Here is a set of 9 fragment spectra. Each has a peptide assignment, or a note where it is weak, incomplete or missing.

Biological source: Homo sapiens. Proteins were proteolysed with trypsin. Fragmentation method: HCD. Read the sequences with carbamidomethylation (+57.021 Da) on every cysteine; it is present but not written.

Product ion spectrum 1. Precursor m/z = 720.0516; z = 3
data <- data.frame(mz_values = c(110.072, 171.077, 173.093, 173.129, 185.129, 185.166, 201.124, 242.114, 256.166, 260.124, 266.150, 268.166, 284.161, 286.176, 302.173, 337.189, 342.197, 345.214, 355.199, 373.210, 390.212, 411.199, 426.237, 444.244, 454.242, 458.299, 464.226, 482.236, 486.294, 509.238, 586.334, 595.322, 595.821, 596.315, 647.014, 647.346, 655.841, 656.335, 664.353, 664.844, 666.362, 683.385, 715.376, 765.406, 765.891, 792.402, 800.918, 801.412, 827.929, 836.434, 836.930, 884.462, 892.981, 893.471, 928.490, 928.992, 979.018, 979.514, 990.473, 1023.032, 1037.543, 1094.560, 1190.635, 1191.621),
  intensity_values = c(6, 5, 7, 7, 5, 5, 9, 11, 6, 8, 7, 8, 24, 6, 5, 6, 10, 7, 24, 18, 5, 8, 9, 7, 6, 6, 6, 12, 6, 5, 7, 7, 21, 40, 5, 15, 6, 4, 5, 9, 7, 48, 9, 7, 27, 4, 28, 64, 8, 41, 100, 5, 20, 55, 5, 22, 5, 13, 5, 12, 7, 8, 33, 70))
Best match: LSTALAATTHPGPQQ[Deamidated]PPVGASR
Assignment confidence: tentative, 55%
Alternatives: LSTALAATTHPGPQ[Deamidated]QPPVGASR - tentative, 40%
The doubt is over which residue is modified.
Interpreted peaks for the first candidate:
ion	m/z
y17++	836.930
y12+	1191.621
y16++	801.412
y18++	893.471
y7+	683.385
y12++	596.315
y15++	765.891
b3-H2O+	284.161
b4-H2O+	355.199
y19++	928.992
b4+	373.210
y20++	979.514
y21++	1023.032
int(STA-H2O)	242.114
y7++	342.197
y13++	664.844
b2+	201.124
y11+	1094.560
int(TAL-H2O)	268.166
int(ATTH)	411.199
y17-H2O++	827.929
int(STA)	260.124
int(TA)	173.093
a2+	173.129
y7-NH3+	666.362
y6+	586.334
y10+	1037.543
a4+	345.214
y13-H2O++	655.841
int(TAL)	286.176
int(ALA)	256.166
a5+	458.299
H immonium	110.072
b5+	486.294
int(AL)	185.129
b3+	302.173
y18-H2O++	884.462
int(PGPQQ[Deamidated])	509.238
y4+	390.212
y13-NH3++	656.335
y16-H2O++	792.402

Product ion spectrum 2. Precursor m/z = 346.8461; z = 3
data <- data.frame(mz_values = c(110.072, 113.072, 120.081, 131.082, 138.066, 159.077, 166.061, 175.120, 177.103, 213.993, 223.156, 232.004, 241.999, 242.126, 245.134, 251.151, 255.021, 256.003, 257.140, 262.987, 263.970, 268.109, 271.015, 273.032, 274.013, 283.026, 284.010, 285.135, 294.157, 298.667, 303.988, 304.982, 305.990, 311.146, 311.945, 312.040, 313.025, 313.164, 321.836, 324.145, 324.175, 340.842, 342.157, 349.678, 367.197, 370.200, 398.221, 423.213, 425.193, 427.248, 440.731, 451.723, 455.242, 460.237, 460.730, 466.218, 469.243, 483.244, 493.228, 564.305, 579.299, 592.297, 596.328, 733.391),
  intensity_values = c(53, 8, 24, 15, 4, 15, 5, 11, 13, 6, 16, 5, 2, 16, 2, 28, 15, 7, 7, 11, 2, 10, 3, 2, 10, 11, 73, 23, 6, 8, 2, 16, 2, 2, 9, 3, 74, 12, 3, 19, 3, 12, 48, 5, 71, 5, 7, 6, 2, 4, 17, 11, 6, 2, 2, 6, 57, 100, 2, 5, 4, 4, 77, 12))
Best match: TGFHLHGNR
Assignment confidence: confident, 99%
Alternatives: none found
Interpreted peaks:
ion	m/z
y4+	483.244
y5+	596.328
y6++	367.197
y8++	469.243
H immonium	110.072
int(GFH)	342.157
int(HL)	251.151
F immonium	120.081
int(FH)	285.135
y7++	440.731
int(HL-CO)	223.156
y4++	242.126
b2+	159.077
a2+	131.082
y8+++	313.164
y6+	733.391
p-H2O+++	340.842
y1+	175.120
y5++	298.667
int(FH-CO)	257.140
int(FHL)	398.221
y4-NH3+	466.218
int(GFHL)	455.242
y7+++	294.157
y5-NH3+	579.299
y6+++	245.134
b4-H2O+	425.193
y8-NH3++	460.730

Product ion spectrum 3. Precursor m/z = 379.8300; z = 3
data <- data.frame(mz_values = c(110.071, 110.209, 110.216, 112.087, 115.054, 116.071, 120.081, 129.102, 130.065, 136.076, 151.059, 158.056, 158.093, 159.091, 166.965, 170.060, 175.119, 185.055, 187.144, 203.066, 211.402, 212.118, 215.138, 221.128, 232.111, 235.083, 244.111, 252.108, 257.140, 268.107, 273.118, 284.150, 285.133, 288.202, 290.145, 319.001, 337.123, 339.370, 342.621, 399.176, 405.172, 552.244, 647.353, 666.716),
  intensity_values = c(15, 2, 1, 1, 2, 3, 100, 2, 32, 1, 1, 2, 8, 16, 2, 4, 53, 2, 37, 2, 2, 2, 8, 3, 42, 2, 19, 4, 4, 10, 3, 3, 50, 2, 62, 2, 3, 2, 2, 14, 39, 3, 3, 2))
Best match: FHNWFDDR with an M+1 precursor
Assignment confidence: tentative, 50%
Alternatives: FHN[Deamidated]WFDDR - tentative, 40%
The 1 Da shift has two readings: isotope or deamidation.
Interpreted peaks for the first candidate:
ion	m/z
F immonium	120.081
y2+	290.145
y1+	175.119
b2+	285.133
y3+	405.172
W immonium	159.091
H immonium	110.071
b3+	399.176
y4-NH3++	268.107
y1-NH3+	158.093
a2+	257.140
int(HN)	252.108
y2-NH3+	273.118
y4+	552.244
R-NH3 immonium	112.087

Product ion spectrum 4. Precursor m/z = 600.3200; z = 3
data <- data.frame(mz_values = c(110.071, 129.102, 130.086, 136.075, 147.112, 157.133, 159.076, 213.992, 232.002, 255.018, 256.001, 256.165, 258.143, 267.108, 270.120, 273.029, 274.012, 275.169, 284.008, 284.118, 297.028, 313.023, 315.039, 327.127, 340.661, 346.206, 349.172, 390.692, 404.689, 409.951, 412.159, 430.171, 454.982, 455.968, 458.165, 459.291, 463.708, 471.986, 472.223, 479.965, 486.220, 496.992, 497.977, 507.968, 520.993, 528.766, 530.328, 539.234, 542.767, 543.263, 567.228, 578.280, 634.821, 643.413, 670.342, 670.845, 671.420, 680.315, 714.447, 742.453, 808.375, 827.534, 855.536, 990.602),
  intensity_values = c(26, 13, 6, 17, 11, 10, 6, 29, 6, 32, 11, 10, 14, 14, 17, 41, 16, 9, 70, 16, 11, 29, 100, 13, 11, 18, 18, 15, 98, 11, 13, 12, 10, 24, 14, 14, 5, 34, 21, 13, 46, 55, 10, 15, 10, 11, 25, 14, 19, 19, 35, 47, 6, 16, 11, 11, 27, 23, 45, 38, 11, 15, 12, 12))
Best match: HEYHLQYLALALAQK with an M+1 precursor
Assignment confidence: fairly confident, 90%
Alternatives: none found
Interpreted peaks:
ion	m/z
b6++	404.689
b9++	578.280
b7++	486.220
y7+	714.447
b4+	567.228
H immonium	110.071
y5+	530.328
b5+	680.315
b8++	542.767
y3+	346.206
Y immonium	136.075
b4++	284.118
y6+	643.413
y8+	827.534
y4+	459.291
y2-NH3+	258.143
a4+	539.234
b2+	267.108
b3-H2O+	412.159
y1-H2O+	129.102
y9+	990.602
b3+	430.171
b5++	340.661
b6+	808.375
b11++ M+1	670.845
y1+	147.112
b11++	670.342
int(ALA)	256.165
y2+	275.169
y1-NH3+	130.086
b10++	634.821

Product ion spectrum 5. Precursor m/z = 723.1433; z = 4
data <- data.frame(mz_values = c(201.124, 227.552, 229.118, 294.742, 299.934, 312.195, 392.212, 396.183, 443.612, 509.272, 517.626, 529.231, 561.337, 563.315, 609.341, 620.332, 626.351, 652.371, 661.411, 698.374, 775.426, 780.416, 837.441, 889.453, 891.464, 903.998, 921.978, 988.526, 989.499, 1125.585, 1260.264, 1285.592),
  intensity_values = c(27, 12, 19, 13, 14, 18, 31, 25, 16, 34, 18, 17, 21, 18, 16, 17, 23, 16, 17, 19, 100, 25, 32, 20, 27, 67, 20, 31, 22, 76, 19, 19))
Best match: EVANLVQDTLGSLPTILHVDDSLQAIK
Assignment confidence: fairly confident, 90%
Alternatives: none found
Interpreted peaks:
ion	m/z
y14++	775.426
y10+	1125.585
y17++	903.998
b5-H2O+	509.272
y9+	988.526
a2+	201.124
b4-H2O+	396.183
b6+	626.351
y8+	889.453
b2+	229.118

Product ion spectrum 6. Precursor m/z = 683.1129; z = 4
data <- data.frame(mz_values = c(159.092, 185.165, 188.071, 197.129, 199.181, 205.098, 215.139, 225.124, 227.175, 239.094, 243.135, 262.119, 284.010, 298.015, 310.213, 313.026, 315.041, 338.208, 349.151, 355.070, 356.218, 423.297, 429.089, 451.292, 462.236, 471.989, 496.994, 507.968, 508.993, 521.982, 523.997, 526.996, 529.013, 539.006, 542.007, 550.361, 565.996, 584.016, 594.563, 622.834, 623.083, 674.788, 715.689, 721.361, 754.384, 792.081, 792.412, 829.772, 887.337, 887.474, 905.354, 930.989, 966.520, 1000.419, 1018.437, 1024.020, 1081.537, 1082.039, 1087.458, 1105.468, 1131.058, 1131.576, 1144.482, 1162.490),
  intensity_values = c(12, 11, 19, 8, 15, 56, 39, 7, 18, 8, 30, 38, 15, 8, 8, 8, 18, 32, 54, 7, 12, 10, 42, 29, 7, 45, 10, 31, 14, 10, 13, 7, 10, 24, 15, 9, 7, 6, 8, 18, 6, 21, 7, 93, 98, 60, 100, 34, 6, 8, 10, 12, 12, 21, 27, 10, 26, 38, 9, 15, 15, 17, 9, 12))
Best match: EIILVDDASTEEHLKEKLEQYVK
Assignment confidence: fairly confident, 90%
Alternatives: none found
Interpreted peaks:
ion	m/z
y20+++ M+1	792.412
y19+++	754.384
y18+++	721.361
y20+++	792.081
a2+	215.139
y18++ M+1	1082.039
y21+++	829.772
b3-H2O+	338.208
b2+	243.135
b4-H2O+	451.292
y18++	1081.537
y19++	1131.058
y15++	930.989
b3+	356.218
y16++	966.520
y17++	1024.020
b5-H2O+	550.361
y14++	887.474
b2-H2O+	225.124

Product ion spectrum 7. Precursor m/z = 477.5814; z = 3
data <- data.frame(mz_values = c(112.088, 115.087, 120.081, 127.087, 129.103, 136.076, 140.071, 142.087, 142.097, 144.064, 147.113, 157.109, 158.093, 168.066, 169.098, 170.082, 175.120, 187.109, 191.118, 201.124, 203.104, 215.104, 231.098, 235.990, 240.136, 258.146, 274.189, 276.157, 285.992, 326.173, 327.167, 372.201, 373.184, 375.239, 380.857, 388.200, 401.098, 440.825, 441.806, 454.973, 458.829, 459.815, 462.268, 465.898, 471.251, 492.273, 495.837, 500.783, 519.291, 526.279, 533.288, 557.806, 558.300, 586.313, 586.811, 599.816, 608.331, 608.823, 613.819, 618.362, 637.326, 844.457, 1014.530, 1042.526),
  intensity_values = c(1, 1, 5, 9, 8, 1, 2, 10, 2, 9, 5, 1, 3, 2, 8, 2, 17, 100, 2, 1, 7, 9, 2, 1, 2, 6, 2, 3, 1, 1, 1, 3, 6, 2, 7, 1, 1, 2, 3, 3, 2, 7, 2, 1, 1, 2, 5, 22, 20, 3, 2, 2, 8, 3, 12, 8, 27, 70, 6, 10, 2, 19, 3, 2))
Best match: DVTN[Deamidated]RPEVGSTVR
Assignment confidence: confident, 99%
Alternatives: none found
Interpreted peaks:
ion	m/z
a2+	187.109
y11++	608.823
y9++	500.783
y5+	519.291
y8+	844.457
y1+	175.120
y6+	618.362
b2+	215.104
y10++	558.300
y11-H2O++	599.816
int(TN[Deamidated]R)	373.184
y1-NH3+	158.093
y4+	462.268
y2+	274.189
y3+	375.239
y9-NH3++	492.273
int(PEV)	326.173
int(VT)	201.124
y1-H2O+	157.109
R-NH3 immonium	112.088

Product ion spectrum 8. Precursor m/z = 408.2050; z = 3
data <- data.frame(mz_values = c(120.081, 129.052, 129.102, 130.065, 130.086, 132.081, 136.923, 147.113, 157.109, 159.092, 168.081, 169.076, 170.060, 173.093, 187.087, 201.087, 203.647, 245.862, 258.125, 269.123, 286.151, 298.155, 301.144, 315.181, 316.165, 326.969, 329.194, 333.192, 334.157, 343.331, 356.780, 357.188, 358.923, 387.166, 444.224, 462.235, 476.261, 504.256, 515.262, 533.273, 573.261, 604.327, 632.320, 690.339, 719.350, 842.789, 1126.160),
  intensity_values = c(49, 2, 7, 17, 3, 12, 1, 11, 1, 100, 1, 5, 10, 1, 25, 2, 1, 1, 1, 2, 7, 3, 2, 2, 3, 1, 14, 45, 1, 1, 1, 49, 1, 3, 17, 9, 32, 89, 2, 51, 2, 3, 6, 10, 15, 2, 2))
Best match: REAFWAEWK
Assignment confidence: confident, 99%
Alternatives: none found
Interpreted peaks:
ion	m/z
W immonium	159.092
b4+	504.256
y4+	533.273
b3+	357.188
F immonium	120.081
y2+	333.192
a4+	476.261
y3-H2O+	444.224
y5+	719.350
a3+	329.194
y1+	147.113
b5+	690.339
y3+	462.235
b2+	286.151
y1-H2O+	129.102
y1-NH3+	130.086
int(WAE)	387.166
y2-NH3+	316.165
int(EA)	201.087
y2-H2O+	315.181
b2-NH3+	269.123
y4-H2O+	515.262
int(WA)	258.125
int(EA-CO)	173.093
int(FW)	334.157

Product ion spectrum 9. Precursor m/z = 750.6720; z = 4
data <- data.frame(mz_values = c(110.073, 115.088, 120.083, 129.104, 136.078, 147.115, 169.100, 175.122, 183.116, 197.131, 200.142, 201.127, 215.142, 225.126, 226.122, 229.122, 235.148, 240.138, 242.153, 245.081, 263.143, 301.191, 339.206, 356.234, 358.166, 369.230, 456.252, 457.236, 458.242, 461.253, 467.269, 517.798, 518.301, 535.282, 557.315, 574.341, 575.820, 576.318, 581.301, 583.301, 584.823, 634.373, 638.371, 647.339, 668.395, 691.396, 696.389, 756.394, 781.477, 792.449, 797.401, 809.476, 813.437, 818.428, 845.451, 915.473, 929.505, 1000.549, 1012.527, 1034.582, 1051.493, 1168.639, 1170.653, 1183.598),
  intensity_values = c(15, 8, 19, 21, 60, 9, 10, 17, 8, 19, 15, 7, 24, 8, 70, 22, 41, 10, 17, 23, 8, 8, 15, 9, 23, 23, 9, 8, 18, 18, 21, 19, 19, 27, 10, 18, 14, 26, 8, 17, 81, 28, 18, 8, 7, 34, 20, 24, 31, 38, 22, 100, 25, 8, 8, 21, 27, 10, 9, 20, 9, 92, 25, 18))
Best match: AEVRKLIPQLQVLDEVPAAHTGPPAPPR
Assignment confidence: fairly confident, 90%
Alternatives: none found
Interpreted peaks:
ion	m/z
y12+	1168.639
y12++	584.823
y8+	792.449
y7+	691.396
y6+	634.373
y9+	929.505
y12-NH3++	576.318
y15++	756.394
int(LDE)	358.166
y3+	369.230
int(PQLQ)	467.269
y1+	175.122
int(IPQ)	339.206
H immonium	110.073
y12-H2O++	575.820
int(PAA)	240.138
y10+	1000.549
y9-H2O++	456.252
int(VLDE)	457.236